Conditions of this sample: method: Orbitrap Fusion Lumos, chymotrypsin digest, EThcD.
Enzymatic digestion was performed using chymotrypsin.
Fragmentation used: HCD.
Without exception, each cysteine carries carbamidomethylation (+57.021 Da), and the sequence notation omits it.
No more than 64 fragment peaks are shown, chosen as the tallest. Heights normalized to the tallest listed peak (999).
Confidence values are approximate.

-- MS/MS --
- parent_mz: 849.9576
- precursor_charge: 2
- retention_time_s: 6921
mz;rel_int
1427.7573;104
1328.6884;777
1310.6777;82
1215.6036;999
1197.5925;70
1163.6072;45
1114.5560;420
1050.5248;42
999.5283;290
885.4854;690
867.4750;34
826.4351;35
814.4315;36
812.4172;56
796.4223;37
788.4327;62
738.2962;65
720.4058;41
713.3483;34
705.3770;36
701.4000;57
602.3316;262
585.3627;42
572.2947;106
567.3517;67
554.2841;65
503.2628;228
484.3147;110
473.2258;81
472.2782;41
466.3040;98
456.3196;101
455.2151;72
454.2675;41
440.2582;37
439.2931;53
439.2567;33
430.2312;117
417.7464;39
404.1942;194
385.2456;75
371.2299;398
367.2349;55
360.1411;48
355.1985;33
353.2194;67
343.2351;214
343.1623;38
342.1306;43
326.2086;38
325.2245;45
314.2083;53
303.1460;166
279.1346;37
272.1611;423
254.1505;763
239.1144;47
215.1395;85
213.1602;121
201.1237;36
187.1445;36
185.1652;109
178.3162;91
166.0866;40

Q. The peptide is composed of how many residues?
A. Residues: 16.

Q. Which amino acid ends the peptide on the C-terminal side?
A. F (phenylalanine).

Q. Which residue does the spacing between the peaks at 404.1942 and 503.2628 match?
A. The separation is 99.0686, consistent with valine (V) at residue mass 99.0684.

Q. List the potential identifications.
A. GTLVLTDNPSVVVTHF
ID confidence: 99%
Not ruled out: nothing close

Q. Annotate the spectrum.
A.
ion	m/z
y11	1215.6036
y12	1328.6884
b3-H2O	254.1505
y8	885.4854
b3	272.1611
y10	1114.5560
b4	371.2299
y9	999.5283
y5	602.3316
y4	503.2628
a4	343.2351
y3	404.1942
y2	303.1460
int LV	213.1602
b5	484.3147
int LV-CO	185.1652
y13	1427.7573
a5	456.3196
b5-H2O	466.3040
int TL	215.1395
y12-H2O	1310.6777
int SVVV	385.2456
y11-H2O	1197.5925
b4-H2O	353.2194
b6-H2O	567.3517
y7	788.4327
y6	701.4000
int TLV	314.2083
int TH	239.1144
b6	585.3627
y1	166.0866
b8-H2O	796.4223
y13-H2O²⁺	705.3770
int TL-CO	187.1445
b8	814.4315
int VT	201.1237
y8-H2O	867.4750

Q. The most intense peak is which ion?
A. The ion observed at m/z 1215.6036 is y11. It represents the last 11 residues (TDNPSVVVTHF), charge 1+.

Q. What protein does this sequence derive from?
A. FRAS1-related extracellular matrix protein 2 (FREM2, Q5SZK8), residues 759 to 774.

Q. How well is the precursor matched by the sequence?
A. Theory gives m/z 849.9567; the error is then +1.1 ppm.

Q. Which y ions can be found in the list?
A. y1, y2, y3, y4, y5, y6, y7, y8, y9, y10, y11, y12 and y13.